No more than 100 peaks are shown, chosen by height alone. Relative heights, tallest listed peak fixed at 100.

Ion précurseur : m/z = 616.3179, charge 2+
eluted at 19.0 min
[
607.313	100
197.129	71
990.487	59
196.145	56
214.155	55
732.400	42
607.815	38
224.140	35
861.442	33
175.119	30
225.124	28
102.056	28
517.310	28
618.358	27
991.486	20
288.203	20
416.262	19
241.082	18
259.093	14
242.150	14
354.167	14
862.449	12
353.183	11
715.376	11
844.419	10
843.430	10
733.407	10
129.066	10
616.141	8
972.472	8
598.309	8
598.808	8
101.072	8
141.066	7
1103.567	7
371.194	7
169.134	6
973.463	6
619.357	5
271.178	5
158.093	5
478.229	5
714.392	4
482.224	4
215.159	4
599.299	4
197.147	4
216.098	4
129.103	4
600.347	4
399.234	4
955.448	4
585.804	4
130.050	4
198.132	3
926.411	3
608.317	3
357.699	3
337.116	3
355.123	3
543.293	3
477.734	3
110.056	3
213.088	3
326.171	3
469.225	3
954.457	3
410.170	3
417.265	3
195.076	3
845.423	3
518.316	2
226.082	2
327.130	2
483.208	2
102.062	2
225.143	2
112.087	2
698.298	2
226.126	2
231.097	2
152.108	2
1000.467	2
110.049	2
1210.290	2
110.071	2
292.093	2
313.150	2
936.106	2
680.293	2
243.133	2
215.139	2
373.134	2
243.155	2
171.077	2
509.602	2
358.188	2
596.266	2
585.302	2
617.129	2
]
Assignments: [(175.119, "y1"), (288.203, "y2"), (416.262, "y3"), (517.310, "y4"), (618.358, "y5"), (732.400, "y6"), (861.442, "y7"), (990.487, "y8"), (1103.567, "y9"), (242.150, "b2"), (371.194, "b3"), (158.093, "y1-NH3"), (271.178, "y2-NH3"), (399.234, "y3-NH3"), (600.347, "y5-H2O"), (714.392, "y6-H2O"), (715.376, "y6-NH3"), (357.699, "y6-H2O(2+)"), (358.188, "y6-NH3(2+)"), (843.430, "y7-H2O"), (844.419, "y7-NH3"), (972.472, "y8-H2O"), (973.463, "y8-NH3"), (224.140, "b2-H2O"), (225.124, "b2-NH3"), (353.183, "b3-H2O"), (354.167, "b3-NH3"), (482.224, "b4-H2O"), (483.208, "b4-NH3"), (596.266, "b5-H2O"), (698.298, "b6-NH3"), (101.072, "a1"), (214.155, "a2"), (607.313, "precursor-H2O(2+)"), (215.139, "internal LE-CO"), (216.098, "internal NT"), (231.097, "internal EE-CO"), (241.082, "internal EE-H2O"), (243.133, "internal LE"), (259.093, "internal EE"), (355.123, "internal EEN-H2O"), (373.134, "internal EEN"), (102.056, "imm(E)"), (112.087, "imm(R-NH3)"), (215.159, "a2 M+1"), (225.143, "b2-H2O M+1"), (226.126, "b2-NH3 M+1"), (243.155, "b2 M+1"), (417.265, "y3 M+1"), (518.316, "y4 M+1"), (607.815, "precursor-H2O(2+) M+1"), (608.317, "precursor-H2O(2+) M+2"), (619.357, "y5 M+1"), (733.407, "y6 M+1"), (845.423, "y7-NH3 M+1"), (862.449, "y7 M+1"), (991.486, "y8 M+1")]
First choice: QLEENTTQLR - almost certain, 99%
Modifications: none; Chemical formula: C50H86N16O20; Calculated mass: 1230.6204 Da; Intensity explained: 75%; Bonds covered: 9 of 9; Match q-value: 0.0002; Source protein: Leucine-rich repeat-containing protein DDB_G0290503 isoform X1 (LOC106569441, A0ABM3CUI0); Protein's organism: Salmo salar; Measured neutral mass: 1230.621 Da; Order not fixed by the main ion series: none

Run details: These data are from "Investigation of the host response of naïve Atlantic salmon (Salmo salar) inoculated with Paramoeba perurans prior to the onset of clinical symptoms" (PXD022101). Species of origin: Salmo salar. Peptides were generated by digestion with trypsin. These are HCD spectra acquired on Q Exactive.